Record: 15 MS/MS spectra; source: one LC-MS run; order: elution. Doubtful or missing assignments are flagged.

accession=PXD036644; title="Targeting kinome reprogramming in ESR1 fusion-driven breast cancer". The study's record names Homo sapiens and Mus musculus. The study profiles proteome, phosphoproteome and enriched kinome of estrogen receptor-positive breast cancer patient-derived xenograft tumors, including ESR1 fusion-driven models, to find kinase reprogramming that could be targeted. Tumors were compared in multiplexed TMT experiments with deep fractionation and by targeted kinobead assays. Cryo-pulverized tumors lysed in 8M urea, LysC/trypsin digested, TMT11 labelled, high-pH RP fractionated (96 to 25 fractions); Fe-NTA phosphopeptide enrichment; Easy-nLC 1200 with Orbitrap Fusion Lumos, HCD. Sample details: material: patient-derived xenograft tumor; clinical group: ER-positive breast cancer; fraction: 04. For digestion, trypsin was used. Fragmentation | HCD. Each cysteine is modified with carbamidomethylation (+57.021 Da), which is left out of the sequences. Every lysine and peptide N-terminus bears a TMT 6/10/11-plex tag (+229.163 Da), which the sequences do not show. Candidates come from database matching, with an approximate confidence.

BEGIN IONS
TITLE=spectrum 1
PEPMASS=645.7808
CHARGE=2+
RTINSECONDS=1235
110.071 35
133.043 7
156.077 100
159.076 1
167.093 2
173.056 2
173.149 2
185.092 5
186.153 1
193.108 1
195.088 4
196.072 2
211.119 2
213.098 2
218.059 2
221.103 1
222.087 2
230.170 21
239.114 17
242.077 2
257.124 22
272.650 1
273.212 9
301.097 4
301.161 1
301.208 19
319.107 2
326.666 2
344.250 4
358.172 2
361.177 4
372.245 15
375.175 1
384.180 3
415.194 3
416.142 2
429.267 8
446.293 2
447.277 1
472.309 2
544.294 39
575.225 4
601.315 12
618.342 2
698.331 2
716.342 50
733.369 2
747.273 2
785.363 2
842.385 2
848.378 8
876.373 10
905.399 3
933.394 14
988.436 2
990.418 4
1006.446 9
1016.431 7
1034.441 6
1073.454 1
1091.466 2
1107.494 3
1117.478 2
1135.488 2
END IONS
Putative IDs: {"AAGDGDCGTTH": 0.99}
Matched intensity: 88% | Protein match: Triokinase/FMN cyclase (TKFC, Q3LXA3) | Measured neutral mass: 1289.547 Da | Residues the ladder does not order: none
Peak labels:
ion	m/z
H immonium	110.071
C(cam) immonium	133.043
y1	156.077
internal-GT	159.076
internal-GD	173.056
internal-CG	218.059
tag ion	230.170
y2-H2O	239.114
y2	257.124
a1	273.212
internal-CGT-H2O	301.097
b1	301.208
internal-CGT	319.107
a2	344.250
y3	358.172
b2	372.245
y4	415.194
b3	429.267
b4	544.294
y5	575.225
b5	601.315
b6-H2O	698.331
b6	716.342
y7	747.273
a7	848.378
b7	876.373
a8	905.399
b8	933.394
a9	1006.446
b9-H2O	1016.431
b9	1034.441
a10	1107.494
b10-H2O	1117.478
b10	1135.488

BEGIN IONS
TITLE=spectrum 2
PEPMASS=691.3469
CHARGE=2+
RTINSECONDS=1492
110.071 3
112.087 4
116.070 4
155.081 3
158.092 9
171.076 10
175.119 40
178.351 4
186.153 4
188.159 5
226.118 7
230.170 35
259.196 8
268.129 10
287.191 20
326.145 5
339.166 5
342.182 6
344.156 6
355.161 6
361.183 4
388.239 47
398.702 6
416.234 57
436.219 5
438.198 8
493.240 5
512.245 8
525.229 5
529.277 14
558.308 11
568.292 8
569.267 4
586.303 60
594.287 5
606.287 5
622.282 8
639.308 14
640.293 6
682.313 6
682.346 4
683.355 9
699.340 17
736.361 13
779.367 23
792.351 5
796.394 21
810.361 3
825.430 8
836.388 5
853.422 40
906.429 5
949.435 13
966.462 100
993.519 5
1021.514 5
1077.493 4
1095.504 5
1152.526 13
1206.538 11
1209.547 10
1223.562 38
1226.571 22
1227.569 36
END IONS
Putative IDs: none found
Measured neutral mass: 1380.679 Da

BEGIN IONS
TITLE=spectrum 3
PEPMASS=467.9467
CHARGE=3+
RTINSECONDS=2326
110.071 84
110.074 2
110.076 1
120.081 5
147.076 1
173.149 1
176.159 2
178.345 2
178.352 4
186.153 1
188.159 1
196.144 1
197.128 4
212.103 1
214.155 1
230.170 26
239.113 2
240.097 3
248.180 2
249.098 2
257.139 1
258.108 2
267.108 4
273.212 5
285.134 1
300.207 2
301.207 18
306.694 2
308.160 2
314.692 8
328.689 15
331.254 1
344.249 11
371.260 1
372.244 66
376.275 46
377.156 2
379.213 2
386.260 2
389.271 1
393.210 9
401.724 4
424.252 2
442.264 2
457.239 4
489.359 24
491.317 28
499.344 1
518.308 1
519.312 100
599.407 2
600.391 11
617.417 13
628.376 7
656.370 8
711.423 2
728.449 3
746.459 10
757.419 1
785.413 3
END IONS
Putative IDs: {"AAFHEQIK": 0.99}
Matched intensity: 90% | Measured neutral mass: 1400.818 Da | Residues the ladder does not order: none
Peak labels:
ion	m/z
H immonium	110.071
F immonium	120.081
tag ion	230.170
internal-HE-CO	239.113
internal-EQ-H2O	240.097
internal-HE-H2O	249.098
internal-FH-CO	257.139
internal-EQ	258.108
internal-HE	267.108
a1	273.212
internal-FH	285.134
b1	301.207
b4^2	328.689
a2	344.249
b2	372.244
y1	376.275
b5^2	393.210
y5^2	442.264
b6^2	457.239
y2	489.359
a3	491.317
b3	519.312
y3-H2O	599.407
y3-NH3	600.391
y3	617.417
a4	628.376
b4	656.370
y4-H2O	728.449
y4	746.459
a5	757.419
b5	785.413

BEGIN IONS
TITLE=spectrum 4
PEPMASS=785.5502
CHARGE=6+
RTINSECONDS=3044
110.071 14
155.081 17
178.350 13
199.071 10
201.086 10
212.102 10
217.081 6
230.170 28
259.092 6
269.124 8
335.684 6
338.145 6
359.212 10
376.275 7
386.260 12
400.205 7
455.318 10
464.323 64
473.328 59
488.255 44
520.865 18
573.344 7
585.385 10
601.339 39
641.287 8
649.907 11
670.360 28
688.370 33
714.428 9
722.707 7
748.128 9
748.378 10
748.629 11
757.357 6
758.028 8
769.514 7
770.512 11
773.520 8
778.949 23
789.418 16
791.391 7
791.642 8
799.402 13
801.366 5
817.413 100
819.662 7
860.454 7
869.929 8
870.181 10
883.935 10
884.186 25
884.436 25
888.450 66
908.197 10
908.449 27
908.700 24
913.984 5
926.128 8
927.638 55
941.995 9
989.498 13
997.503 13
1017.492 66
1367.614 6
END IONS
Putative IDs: {"EEISEAEP(+15.99)GGGSSGDGRPPEESTQEMMEEEEEIPKPK with an M+3 precursor": 0.50, "EEISEAEPGGGSSGDGRPPEESTQEM(+15.99)MEEEEEIPKPK with an M+3 precursor": 0.15, "EEISEAEPGGGSSGDGRPPEESTQEMM(+15.99)EEEEEIPKPK with an M+3 precursor": 0.15}
Measured neutral mass: 4707.258 Da (M+3 peak)
Peak labels for the leading candidate:
ion	m/z
internal-SE-H2O	199.071
internal-EA	201.086
internal-SE	217.081
tag ion	230.170
internal-EE	259.092
b1	359.212
y1	376.275
y2-H2O	455.318
y4^2	464.323
y2	473.328
b2	488.255
y5^2	520.865
a3	573.344
y6^2	585.385
b3	601.339
y7^2	649.907
b4-H2O	670.360
b4	688.370
y8^2	714.428
y9^2	778.949
a5	789.418
b5-H2O	799.402
b5	817.413
a6	860.454
y18^3	884.436
b6	888.450
y4	927.638
a7	989.498
b7	1017.492

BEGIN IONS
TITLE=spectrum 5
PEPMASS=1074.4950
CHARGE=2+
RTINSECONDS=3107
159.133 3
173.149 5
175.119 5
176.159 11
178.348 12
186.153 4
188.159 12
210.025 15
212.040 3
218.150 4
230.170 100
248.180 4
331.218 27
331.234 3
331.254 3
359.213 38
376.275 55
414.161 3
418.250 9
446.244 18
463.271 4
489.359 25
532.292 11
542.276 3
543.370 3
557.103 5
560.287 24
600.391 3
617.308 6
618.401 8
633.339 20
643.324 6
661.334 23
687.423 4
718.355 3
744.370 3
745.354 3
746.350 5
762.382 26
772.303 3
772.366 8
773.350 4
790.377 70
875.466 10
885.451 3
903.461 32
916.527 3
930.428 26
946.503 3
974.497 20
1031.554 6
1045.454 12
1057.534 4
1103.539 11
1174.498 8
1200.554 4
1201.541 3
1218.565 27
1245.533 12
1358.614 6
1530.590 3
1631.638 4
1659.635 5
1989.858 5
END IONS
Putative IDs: {"EGSRGEEDTGQ(-17.03)EEGGSRR": 0.25}
Measured neutral mass: 2146.975 Da
Peak labels:
ion	m/z
y1	175.119
tag ion	230.170
y2	331.218
b1	359.213
y3	418.250
y5	532.292
y6-H2O	643.324
y6	661.334
y7-H2O	772.366
y7-NH3	773.350
y7	790.377
y11	1174.498
b11	1358.614

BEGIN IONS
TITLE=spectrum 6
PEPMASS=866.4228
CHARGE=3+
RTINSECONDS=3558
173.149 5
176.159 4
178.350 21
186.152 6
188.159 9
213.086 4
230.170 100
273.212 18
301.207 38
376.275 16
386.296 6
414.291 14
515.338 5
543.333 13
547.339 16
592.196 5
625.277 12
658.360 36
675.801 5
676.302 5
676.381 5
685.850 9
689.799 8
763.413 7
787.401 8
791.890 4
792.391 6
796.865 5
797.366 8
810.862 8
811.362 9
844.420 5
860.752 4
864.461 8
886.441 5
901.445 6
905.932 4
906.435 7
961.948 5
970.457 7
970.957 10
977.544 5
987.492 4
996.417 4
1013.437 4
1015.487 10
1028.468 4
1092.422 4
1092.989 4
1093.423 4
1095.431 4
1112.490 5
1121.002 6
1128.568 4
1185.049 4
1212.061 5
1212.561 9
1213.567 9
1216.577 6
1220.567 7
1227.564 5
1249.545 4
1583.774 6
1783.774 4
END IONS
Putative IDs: {"AIEDEGGNPDEIEITSEGNK with a sodium ion in place of a proton (+21.982 Da); the site is not settled": 0.90}
Protein match: Scaffold attachment factor B1 (SAFB, Q15424) | Measured neutral mass: 2596.247 Da
Peak labels:
ion	m/z
internal-PD	213.086
tag ion	230.170
a1	273.212
b1	301.207
y1	376.275
a2	386.296
b2	414.291
a3	515.338
b3	543.333
y3	547.339
b4	658.360
y4	676.381
y10^2	685.850
y5	763.413
b5	787.401
y12^2	791.890
y12^2 iso1	792.391
b6	844.420
parent-NH3^3	860.752
y6	864.461
b7	901.445
y15^2	905.932
y15^2 iso1	906.435
y16-NH3^2	961.948
y16^2	970.457
y16^2 iso1	970.957
y7	977.544
a8	987.492
b8	1015.487
y8	1128.568
b10	1227.564

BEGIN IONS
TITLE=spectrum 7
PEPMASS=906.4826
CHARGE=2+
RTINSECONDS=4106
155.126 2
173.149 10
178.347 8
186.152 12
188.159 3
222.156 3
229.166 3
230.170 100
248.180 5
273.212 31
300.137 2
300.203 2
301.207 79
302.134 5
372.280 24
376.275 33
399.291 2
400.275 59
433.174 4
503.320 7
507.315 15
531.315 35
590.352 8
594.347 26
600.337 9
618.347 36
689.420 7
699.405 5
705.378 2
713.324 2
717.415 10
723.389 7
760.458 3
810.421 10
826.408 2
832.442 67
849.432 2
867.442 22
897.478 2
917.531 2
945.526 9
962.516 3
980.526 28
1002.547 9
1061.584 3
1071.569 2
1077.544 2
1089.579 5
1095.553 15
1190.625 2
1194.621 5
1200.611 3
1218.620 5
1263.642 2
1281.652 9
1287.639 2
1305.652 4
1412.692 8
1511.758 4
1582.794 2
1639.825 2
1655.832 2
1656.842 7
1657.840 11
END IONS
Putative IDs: {"AVMSVDLGSESMK": 0.99}
Matched intensity: 90% | Measured neutral mass: 1810.951 Da | Residues the ladder does not order: none
Peak labels:
ion	m/z
tag ion	230.170
a1	273.212
b1	301.207
internal-SVD	302.134
a2	372.280
y1	376.275
b2	400.275
internal-MSVD	433.174
a3	503.320
y2	507.315
b3	531.315
a4	590.352
y3	594.347
b4-H2O	600.337
b4	618.347
a5	689.420
b5-H2O	699.405
y4-H2O	705.378
b5	717.415
y4	723.389
y5	810.421
b6	832.442
y6-H2O	849.432
y6	867.442
parent-H2O^2	897.478
a7	917.531
b7	945.526
y7-H2O	962.516
y7	980.526
b8	1002.547
a9	1061.584
b9-H2O	1071.569
y8-H2O	1077.544
b9	1089.579
y8	1095.553
a10	1190.625
y9	1194.621
b10-H2O	1200.611
b10	1218.620
y10-H2O	1263.642
y10	1281.652
b11-H2O	1287.639
b11	1305.652
y11	1412.692
y12	1511.758

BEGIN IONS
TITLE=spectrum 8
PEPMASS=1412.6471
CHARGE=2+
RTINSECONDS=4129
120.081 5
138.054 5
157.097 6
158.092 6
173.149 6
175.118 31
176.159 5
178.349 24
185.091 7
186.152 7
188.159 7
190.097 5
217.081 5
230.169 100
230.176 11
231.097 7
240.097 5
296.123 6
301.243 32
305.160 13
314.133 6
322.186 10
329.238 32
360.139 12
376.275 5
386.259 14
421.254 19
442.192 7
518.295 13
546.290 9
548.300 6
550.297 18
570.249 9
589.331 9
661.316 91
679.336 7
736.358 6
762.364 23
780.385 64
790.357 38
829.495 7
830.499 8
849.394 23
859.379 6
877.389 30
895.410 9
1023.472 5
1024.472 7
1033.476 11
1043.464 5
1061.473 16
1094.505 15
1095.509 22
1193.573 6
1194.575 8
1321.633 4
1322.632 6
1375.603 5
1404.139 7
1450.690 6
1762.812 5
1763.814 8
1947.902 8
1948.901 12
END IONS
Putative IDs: {"VGCDESPSPSEQQVAQDTEEVFR with an M+1 precursor": 0.70, "VGCDESPSPSEQ(+0.98)QVAQDTEEVFR": 0.15}
Protein match: Bcl-2 homologous antagonist/killer (Bak1, O08734) | Measured neutral mass: 2823.280 Da (M+1 peak)
Peak labels for the leading candidate:
ion	m/z
F immonium	120.081
internal-SP-CO	157.097
y1-NH3	158.092
y1	175.118
internal-SP	185.091
internal-ES	217.081
tag ion	230.169
internal-TE	231.097
internal-ESP-H2O	296.123
a1	301.243
y2-NH3	305.160
internal-ESP	314.133
y2	322.186
b1	329.238
internal-TEE	360.139
b2	386.259
y3	421.254
internal-PSEQ	442.192
a3	518.295
b3	546.290
y4	550.297
internal-PSEQQ	570.249
b4	661.316
y5	679.336
a5	762.364
y6	780.385
b5	790.357
a6	849.394
b6-H2O	859.379
b6	877.389
y7	895.410
y8	1023.472
y8 iso1	1024.472
a8	1033.476
b8-H2O	1043.464
b8	1061.473
y9	1094.505
y9 iso1	1095.509
y10	1193.573
y10 iso1	1194.575
y11	1321.633
y11 iso1	1322.632
y15	1762.812
y15 iso1	1763.814

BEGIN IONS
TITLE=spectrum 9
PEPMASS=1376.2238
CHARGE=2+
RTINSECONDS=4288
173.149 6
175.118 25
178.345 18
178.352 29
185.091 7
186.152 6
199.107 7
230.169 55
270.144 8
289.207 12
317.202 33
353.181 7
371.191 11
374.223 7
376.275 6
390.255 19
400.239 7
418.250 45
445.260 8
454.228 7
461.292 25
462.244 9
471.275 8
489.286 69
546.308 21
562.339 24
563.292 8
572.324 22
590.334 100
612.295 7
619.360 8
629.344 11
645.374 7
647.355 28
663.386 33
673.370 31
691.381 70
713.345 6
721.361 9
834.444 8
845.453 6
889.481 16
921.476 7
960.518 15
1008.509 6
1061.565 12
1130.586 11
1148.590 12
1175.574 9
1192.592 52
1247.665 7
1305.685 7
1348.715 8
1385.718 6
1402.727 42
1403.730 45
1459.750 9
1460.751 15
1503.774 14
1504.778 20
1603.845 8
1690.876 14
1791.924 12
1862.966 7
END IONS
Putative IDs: {"STATTPTATSVTPIPSSSLGTTWTR with an M+1 precursor": 0.99}
Matched intensity: 78% | Protein match: Mucin-5B (MUC5B, Q9HC84) | Measured neutral mass: 2750.433 Da (M+1 peak) | Residues the ladder does not order: P6-T7, P15-S16, G20-T21, W23-T24
Peak labels:
ion	m/z
y1	175.118
internal-PS	185.091
internal-TP	199.107
tag ion	230.169
internal-PTA	270.144
a1	289.207
b1	317.202
internal-ATTP	371.191
a2	390.255
b2-H2O	400.239
b2	418.250
a3	461.292
y3	462.244
b3-H2O	471.275
b3	489.286
a4	562.339
y4	563.292
b4-H2O	572.324
b4	590.334
a5	663.386
b5-H2O	673.370
b5	691.381
y6	721.361
y7	834.444
b7	889.481
y8	921.476
b8	960.518
y9	1008.509
b9	1061.565
b10-H2O	1130.586
b10	1148.590
y11-NH3	1175.574
y11	1192.592
b11	1247.665
y12	1305.685
b12	1348.715
y13	1402.727
y13 iso1	1403.730
y14	1503.774
y14 iso1	1504.778

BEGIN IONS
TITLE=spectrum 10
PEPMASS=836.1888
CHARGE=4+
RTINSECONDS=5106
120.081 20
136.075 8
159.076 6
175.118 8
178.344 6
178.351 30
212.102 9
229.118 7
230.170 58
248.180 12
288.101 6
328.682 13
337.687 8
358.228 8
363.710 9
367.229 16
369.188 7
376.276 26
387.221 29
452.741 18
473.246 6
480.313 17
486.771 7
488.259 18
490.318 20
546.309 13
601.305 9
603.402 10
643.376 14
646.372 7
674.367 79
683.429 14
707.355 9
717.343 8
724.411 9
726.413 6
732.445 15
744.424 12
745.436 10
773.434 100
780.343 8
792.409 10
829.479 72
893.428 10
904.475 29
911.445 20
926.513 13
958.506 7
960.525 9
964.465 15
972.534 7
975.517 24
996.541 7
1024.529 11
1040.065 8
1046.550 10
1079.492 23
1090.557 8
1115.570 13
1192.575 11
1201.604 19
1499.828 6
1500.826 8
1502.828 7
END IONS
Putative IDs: {"QSTQVMAASMSAFDPLKNQ(+0.98)DEINK": 0.65, "QSTQVMAASMSAFDPLKN(+0.98)QDEINK": 0.30}
Measured neutral mass: 3340.726 Da
Peak labels for the leading candidate:
ion	m/z
F immonium	120.081
internal-AS	159.076
tag ion	230.170
b1	358.228
y1	376.276
y2	490.318
b3	546.309
y3	603.402
a4	646.372
b4	674.367
internal-DPLK	683.429
y8^2	724.411
y4	732.445
a5	745.436
b5	773.434
y10^2	829.479
b6	904.475
internal-PLKNQ(+0.98)D	926.513
y6-H2O	958.506
y12^2	960.525
b7	975.517
b8	1046.550
y7	1090.557
b9-H2O	1115.570

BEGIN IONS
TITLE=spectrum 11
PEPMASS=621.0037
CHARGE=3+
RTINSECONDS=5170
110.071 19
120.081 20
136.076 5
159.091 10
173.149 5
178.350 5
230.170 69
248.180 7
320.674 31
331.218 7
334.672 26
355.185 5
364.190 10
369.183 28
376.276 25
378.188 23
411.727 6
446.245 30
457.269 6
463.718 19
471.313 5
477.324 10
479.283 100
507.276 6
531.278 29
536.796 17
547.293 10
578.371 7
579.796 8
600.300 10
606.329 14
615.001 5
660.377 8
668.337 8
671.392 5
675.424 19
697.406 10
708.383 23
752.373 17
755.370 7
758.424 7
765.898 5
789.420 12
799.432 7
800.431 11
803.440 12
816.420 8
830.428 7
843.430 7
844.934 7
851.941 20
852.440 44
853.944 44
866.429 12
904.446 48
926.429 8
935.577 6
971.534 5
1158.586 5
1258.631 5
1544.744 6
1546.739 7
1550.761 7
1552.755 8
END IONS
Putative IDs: {"TDTLEDLFPTTK + a sodium ion in place of a proton (+21.982 Da) (site open)": 0.90}
Protein match: X-ray repair cross-complementing protein 5 (XRCC5, P13010) | Measured neutral mass: 1859.989 Da
Peak labels:
ion	m/z
F immonium	120.081
tag ion	230.170
b1	331.218
y1	376.276
b2	446.245
y2	477.324
y7^2	536.796
b3	547.293
y3	578.371
parent-H2O^3	615.001
b4	660.377
y4	675.424
y10^2	708.383
y11^2	765.898
b5	789.420
b6	926.429
y6	935.577

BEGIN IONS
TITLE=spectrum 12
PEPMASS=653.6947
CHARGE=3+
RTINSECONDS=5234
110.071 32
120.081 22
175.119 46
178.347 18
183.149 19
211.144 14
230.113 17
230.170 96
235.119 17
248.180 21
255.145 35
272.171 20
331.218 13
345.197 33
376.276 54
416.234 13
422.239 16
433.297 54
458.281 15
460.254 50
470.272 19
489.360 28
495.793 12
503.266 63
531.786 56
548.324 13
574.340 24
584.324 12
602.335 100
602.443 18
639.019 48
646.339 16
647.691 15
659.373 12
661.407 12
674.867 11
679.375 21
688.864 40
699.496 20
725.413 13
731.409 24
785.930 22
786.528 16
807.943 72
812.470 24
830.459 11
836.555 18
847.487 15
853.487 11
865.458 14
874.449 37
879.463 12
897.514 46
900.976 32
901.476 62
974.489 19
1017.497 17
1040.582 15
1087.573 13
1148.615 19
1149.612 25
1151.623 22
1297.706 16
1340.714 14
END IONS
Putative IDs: {"DASVPLIDVTNLPTPR with a sodium ion in place of a proton (+21.982 Da) (unlocalised)": 0.90}
Protein match: Exocyst complex component 4 (EXOC4, Q96A65) | Measured neutral mass: 1958.062 Da
Peak labels:
ion	m/z
y1	175.119
tag ion	230.170
y2-NH3	255.145
y2	272.171
b1	345.197
b2	416.234
y4	470.272
b3	503.266
a4	574.340
b4-H2O	584.324
b4	602.335
parent-H2O^3	647.691
y12^2	679.375
y15^2	807.943
b6	812.470
y8	897.514
y9-NH3	1017.497
y12-NH3	1340.714

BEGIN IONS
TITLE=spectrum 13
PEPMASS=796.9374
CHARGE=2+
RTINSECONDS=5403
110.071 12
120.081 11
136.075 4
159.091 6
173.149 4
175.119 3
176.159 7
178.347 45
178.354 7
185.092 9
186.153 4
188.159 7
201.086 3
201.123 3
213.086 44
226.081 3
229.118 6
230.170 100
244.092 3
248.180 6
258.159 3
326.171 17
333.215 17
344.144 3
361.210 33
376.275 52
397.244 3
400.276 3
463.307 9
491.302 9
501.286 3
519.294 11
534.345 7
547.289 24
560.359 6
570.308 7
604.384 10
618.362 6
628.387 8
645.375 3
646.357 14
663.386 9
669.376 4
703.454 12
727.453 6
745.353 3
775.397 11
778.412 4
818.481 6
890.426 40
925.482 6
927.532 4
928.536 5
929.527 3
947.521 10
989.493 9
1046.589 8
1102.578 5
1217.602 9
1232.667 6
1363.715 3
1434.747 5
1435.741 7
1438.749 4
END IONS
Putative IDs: {"MWVEDVLDK": 0.99}
Matched intensity: 58% | Protein match: Prenylcysteine oxidase 1 (PCYOX1, Q9UHG3) | Measured neutral mass: 1591.860 Da | Residues the ladder does not order: none
Peak labels:
ion	m/z
W immonium	159.091
internal-VE-CO	201.123
internal-VE	229.118
tag ion	230.170
a1	333.215
internal-VED	344.144
b1	361.210
y1	376.275
y2	491.302
a2	519.294
b2	547.289
y3	604.384
a3	618.362
b3	646.357
y4	703.454
b4	775.397
y5	818.481
b5	890.426
y6	947.521
b6	989.493
y7	1046.589
b7	1102.578
b8	1217.602
y8	1232.667

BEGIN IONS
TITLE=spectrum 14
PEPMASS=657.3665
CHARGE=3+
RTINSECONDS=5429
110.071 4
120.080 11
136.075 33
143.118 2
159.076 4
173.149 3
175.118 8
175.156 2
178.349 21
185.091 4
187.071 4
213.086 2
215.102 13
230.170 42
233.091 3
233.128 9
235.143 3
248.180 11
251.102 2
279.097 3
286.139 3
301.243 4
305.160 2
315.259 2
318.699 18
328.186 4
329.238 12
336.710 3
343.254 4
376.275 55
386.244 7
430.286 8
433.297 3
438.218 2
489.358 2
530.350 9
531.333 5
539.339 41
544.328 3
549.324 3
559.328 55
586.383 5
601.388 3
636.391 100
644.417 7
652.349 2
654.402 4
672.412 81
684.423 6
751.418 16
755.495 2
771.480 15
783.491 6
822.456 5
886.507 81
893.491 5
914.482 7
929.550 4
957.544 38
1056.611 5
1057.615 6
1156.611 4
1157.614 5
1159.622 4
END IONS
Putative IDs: {"VTELVDAVYDPYK": 0.99}
Matched intensity: 80% | Protein match: Conserved oligomeric Golgi complex subunit 7 (COG7, P83436) | Measured neutral mass: 1969.078 Da | Residues the ladder does not order: none
Peak labels:
ion	m/z
Y immonium	136.075
internal-DA-CO	159.076
internal-DP-CO	185.091
internal-DA	187.071
internal-DP	213.086
internal-VD	215.102
tag ion	230.170
internal-YD-CO	251.102
internal-YD	279.097
internal-VDA	286.139
a1	301.243
y3^2	318.699
internal-LVD	328.186
b1	329.238
y1	376.275
b2	430.286
a3	531.333
y2	539.339
b3	559.328
y3	636.391
a4	644.417
b4-H2O	654.402
b4	672.412
y4	751.418
b5	771.480
b6	886.507
y5	914.482
a7	929.550
b7	957.544
b8	1056.611
b8 iso1	1057.615

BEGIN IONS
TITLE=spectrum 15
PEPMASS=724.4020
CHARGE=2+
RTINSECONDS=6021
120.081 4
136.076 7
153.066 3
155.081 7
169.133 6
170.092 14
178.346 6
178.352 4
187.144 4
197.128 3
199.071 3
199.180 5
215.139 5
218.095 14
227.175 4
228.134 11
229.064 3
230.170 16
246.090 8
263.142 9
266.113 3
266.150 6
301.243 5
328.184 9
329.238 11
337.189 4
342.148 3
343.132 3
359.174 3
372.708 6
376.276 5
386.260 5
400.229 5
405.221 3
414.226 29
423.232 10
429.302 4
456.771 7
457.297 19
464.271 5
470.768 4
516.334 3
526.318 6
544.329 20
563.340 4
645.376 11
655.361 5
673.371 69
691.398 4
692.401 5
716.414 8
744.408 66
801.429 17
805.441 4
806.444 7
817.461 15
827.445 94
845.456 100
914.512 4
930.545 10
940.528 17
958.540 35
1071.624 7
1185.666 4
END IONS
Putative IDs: {"VGASEATLLNML": 0.99}
Matched intensity: 75% | Measured neutral mass: 1446.789 Da | Residues the ladder does not order: M11-L12
Peak labels:
ion	m/z
internal-TL-CO	187.144
internal-TL-H2O	197.128
internal-LL-CO	199.180
internal-TL	215.139
internal-NM-CO	218.095
internal-LL	227.175
internal-LN	228.134
tag ion	230.170
internal-NM	246.090
y2	263.142
a1	301.243
b1	329.238
y3-H2O	359.174
b2	386.260
a3	429.302
b3	457.297
a4	516.334
b4-H2O	526.318
b4	544.329
a5	645.376
b5-H2O	655.361
b5	673.371
a6	716.414
b6	744.408
a7	817.461
b7-H2O	827.445
b7	845.456
a8	930.545
b8-H2O	940.528
b8	958.540
b9	1071.624
b10	1185.666